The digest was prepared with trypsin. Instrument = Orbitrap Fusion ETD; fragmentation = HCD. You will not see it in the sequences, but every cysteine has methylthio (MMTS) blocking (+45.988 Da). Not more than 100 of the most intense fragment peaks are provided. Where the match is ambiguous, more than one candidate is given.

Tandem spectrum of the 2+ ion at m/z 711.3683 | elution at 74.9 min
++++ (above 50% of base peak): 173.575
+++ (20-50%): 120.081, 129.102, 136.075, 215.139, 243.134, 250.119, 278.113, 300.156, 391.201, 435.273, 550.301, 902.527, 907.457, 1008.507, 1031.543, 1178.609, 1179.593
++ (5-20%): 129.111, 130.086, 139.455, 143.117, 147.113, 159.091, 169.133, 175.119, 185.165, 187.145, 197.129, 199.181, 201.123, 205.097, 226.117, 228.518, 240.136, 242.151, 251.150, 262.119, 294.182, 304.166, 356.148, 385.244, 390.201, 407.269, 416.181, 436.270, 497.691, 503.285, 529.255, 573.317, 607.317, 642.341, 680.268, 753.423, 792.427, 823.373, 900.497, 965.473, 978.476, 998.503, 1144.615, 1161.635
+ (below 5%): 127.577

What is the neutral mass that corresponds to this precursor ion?
The calculation (m/z − 1.00728) × 2 returns 1420.722 Da.

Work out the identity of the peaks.
147.11,y1+
390.20,y3+
503.29,y4+
753.42,y6+
900.50,y7+
1031.54,y8+
1144.62,y9+
278.11,b2+
391.20,b3+
129.10,y1-H2O+
130.09,y1-NH3+
250.12,a2+
120.08,imm(F)
136.08,imm(Y)

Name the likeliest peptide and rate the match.
NYIMFHLINEK
Match probability: 99%

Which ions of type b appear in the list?
b2 and b3.

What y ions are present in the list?
y1, y3, y4, y6, y7, y8 and y9.

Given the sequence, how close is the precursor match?
Taking 711.3659 as the calculated m/z, the error equals +3.3 ppm.